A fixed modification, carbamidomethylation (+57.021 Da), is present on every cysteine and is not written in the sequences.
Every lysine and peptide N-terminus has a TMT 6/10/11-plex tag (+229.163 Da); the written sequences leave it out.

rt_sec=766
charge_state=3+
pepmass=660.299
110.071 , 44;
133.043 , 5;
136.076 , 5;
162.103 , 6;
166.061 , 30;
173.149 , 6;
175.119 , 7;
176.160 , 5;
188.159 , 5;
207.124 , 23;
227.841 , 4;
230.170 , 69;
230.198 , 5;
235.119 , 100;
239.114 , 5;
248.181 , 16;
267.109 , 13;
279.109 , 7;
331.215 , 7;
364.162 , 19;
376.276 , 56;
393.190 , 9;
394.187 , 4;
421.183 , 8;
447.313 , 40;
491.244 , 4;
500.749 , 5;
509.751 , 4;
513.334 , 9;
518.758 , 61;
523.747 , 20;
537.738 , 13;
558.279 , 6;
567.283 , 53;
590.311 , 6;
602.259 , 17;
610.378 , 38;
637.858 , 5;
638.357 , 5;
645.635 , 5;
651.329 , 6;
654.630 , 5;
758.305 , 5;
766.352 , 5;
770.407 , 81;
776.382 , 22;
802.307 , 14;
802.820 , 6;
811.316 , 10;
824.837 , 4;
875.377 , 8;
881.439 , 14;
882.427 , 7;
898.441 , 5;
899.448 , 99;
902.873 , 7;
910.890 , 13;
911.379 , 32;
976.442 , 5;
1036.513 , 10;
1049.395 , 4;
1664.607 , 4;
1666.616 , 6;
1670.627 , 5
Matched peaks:
m/z 376.276: y(1) +K
m/z 651.329: y(3) +CD
m/z 537.738: y(7)^2+
m/z 602.259: y(8)^2+ +E
m/z 824.837: y(12)^2+
m/z 331.215: b(1) +T
m/z 491.244: b(2) +C
m/z 590.311: b(3) +V
m/z 776.382: b(5) +AD
m/z 654.630: precursor-17^3+
m/z 133.043: imm(C(cam))
m/z 230.170: cleaved tag
Peptide: TCVADESAENCDK with a sodium ion in place of a proton (+21.982 Da); the site is not settled (low, 40%); alternatively none of these (low, 60%)
Measured neutral mass: 1977.875 Da

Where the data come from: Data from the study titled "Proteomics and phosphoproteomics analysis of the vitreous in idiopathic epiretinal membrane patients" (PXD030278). This one is from Homo sapiens. Recorded for this sample: material: vitreous humor. The enzyme used for digestion was trypsin. Fragment spectra were generated by HCD and measured on Orbitrap Exploris 480.